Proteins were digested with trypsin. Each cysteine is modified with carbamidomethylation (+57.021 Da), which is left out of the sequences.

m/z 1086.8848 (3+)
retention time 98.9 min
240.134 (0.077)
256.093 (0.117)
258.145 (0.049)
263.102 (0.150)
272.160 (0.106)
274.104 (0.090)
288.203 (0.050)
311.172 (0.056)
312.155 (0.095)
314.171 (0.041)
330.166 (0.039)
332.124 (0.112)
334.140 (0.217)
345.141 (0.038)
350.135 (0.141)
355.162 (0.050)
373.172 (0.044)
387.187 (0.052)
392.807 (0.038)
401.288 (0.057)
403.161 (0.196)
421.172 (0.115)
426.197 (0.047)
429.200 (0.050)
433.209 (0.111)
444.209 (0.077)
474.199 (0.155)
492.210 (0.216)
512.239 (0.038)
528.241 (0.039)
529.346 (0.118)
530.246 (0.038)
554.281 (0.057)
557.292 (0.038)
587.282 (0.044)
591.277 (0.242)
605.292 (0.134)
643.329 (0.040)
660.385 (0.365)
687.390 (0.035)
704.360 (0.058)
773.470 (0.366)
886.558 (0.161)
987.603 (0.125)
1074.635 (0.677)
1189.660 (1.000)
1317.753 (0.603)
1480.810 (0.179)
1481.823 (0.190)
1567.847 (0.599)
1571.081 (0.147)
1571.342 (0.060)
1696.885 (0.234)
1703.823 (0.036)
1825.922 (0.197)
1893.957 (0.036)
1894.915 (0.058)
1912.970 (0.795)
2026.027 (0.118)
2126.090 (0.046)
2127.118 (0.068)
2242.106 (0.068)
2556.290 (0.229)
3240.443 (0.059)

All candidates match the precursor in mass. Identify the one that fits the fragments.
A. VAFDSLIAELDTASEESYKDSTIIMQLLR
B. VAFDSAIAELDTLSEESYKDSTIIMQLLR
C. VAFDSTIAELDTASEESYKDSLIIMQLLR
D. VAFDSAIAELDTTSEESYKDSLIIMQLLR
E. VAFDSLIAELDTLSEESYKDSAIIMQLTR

B; VAFDSAIAELDTLSEESYKDSTIIMQLLR. Number of matched b and y ions: 16 for A, 21 for B, 7 for C, 12 for D and 1 for E.

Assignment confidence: confident
Identified fragments: 288.203 (y2 +LR) | 401.288 (y3 +L) | 529.346 (y4 +Q) | 660.385 (y5 +M) | 773.470 (y6 +I) | 886.558 (y7 +I) | 987.603 (y8 +T) | 1074.635 (y9 +S) | 1189.660 (y10 +D) | 1317.753 (y11 +K) | 1480.810 (y12 +Y) | 1567.847 (y13 +S) | 1696.885 (y14 +E) | 1825.922 (y15 +E) | 1912.970 (y16 +S) | 2026.027 (y17 +L) | 2127.118 (y18 +T) | 2242.106 (y19 +D) | 433.209 (b4) | 591.277 (b6 +SA) | 704.360 (b7 +I) | 256.093 (internal DSA-H2O) | 263.102 (internal FD) | 272.160 (internal SAI) | 274.104 (internal DSA) | 312.155 (internal LDT-H2O) | 314.171 (internal IAE) | 330.166 (internal LDT) | 332.124 (internal FDS-H2O) | 334.140 (internal AFD) | 350.135 (internal FDS) | 387.187 (internal DSAI) | 421.172 (internal AFDS) | 429.200 (internal AELD) | 1481.823 (y12 M+1)